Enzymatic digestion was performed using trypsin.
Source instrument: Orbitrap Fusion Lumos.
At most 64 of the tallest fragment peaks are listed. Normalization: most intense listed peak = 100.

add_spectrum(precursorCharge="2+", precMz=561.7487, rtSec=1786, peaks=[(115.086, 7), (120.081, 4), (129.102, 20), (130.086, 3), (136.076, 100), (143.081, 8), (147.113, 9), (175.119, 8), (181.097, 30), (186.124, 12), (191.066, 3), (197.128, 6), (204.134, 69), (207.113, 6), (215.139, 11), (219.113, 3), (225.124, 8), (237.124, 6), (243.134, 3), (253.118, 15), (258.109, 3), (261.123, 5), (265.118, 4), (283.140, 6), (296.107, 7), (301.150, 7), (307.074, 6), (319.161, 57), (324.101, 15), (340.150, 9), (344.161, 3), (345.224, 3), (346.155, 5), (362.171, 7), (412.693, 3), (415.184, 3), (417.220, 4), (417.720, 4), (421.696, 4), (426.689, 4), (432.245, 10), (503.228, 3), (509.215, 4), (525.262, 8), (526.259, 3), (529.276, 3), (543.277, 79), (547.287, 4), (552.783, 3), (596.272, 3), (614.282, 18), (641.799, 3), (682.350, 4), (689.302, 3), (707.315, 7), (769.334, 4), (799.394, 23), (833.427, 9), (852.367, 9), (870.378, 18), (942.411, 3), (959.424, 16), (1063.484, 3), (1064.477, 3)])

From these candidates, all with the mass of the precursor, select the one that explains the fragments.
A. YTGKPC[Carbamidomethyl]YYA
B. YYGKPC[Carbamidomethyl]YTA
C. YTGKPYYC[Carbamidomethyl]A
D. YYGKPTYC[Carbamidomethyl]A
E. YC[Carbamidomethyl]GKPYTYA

Answer: E (YC[Carbamidomethyl]GKPYTYA).

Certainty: 0.99
Annotation: 136.076 (immonium Y); 253.118 (y2+); 296.107 (a2+); 324.101 (b2+); 344.161 (internal-PYT-H2O); 346.155 (internal-C[Carbamidomethyl]GK); 362.171 (internal-PYT); 426.689 (b7-H2O++); 509.215 (b4+); 596.272 (y5-H2O+); 614.282 (y5+); 769.334 (b6+); 799.394 (y7+); 852.367 (b7-H2O+); 870.378 (b7+); 942.411 (y8-NH3+); 959.424 (y8+)